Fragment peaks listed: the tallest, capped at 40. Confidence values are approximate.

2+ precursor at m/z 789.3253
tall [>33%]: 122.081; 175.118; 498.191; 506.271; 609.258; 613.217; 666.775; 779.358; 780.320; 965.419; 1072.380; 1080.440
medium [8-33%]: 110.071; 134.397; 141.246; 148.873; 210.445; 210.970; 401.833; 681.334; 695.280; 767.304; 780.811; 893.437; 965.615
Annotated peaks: 175.118 y1, 506.271 y4, 779.358 y7, 965.419 y9, 1080.440 y10, 609.258 y11(2+), 666.775 y12(2+), 695.280 y13(2+), 498.191 b5, 613.217 b6, 1072.380 b11, 780.320 precursor-18(2+), 780.811 precursor-17(2+), 110.071 imm H
Match: TSGDHDGEGSEPAYR
Probability: 99%
Mods: none
Molecular formula: C63H92N20O28
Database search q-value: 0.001
Precursor neutral mass: 1576.636 Da
Order taken from the database: T1-S2, G7-E8, G9-E11, P12-Y14

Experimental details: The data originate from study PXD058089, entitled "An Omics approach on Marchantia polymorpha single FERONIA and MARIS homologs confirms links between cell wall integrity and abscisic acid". Species of origin: Marchantia polymorpha. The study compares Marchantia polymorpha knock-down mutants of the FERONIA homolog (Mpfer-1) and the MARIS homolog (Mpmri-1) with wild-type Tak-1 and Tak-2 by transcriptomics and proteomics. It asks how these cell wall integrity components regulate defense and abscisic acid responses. Conditions of this sample: run type: fraction series; material: thallus with rhizoids; pooled conditions: Tak-1, Tak-2, Mpfer-1, Mpmri-1; extract: strong cation exchange fractionation; fraction: SCX fraction 6. Protein cleavage by trypsin. Acquired on Q Exactive Plus with HCD.